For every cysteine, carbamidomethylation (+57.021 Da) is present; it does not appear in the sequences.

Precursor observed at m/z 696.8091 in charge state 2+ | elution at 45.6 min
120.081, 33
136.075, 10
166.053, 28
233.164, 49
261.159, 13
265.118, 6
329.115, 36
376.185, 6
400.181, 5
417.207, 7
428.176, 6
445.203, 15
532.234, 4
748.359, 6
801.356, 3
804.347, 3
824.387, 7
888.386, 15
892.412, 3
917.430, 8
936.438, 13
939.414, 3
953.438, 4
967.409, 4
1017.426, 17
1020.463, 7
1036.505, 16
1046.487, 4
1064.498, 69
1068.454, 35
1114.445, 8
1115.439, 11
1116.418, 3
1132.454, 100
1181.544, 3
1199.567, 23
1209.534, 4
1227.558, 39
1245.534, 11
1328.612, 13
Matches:
#1 FLDESRSTQYM[+15.9949]	near certain
Modified residues: oxidation on M11
Precursor error: +0.7 ppm
Bonds covered: 9 of 10
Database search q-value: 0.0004
Source protein: RuvB-like 2 (RUVBL2, Q9Y230)
Location: 433-443
Precursor neutral mass: 1391.604 Da
Order not fixed by the main ion series: S7-T8
Assigned peaks: 166.053 -> y1+ | 329.115 -> y2+ | 801.356 -> y6+ | 888.386 -> y7+ | 1017.426 -> y8+ | 1132.454 -> y9+ | 1245.534 -> y10+ | 261.159 -> b2+ | 376.185 -> b3+ | 748.359 -> b6+ | 936.438 -> b8+ | 1064.498 -> b9+ | 1227.558 -> b10+ | 265.118 -> y2-CH4SO+ | 824.387 -> y7-CH4SO+ | 1068.454 -> y9-CH4SO+ | 1114.445 -> y9-H2O+ | 1181.544 -> y10-CH4SO+ | 1046.487 -> b9-H2O+ | 233.164 -> a2+ | 1036.505 -> a9+ | 1199.567 -> a10+ | 120.081 -> imm. F | 136.075 -> imm. Y

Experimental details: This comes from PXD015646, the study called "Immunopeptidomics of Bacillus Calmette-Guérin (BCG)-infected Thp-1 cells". Recorded for this sample: organism: Homo sapiens infected with Mycobacterium bovis BCG; strain: THP-1; material: macrophage-like cells (PMA-differentiated); treatment: infection with BCG-GFP; extract: HLA class I-bound peptides (W6/32 immunoprecipitation); fraction: pooled odd HPLC fractions. The peptides were measured without protease digestion. Instrument = Orbitrap Fusion Lumos.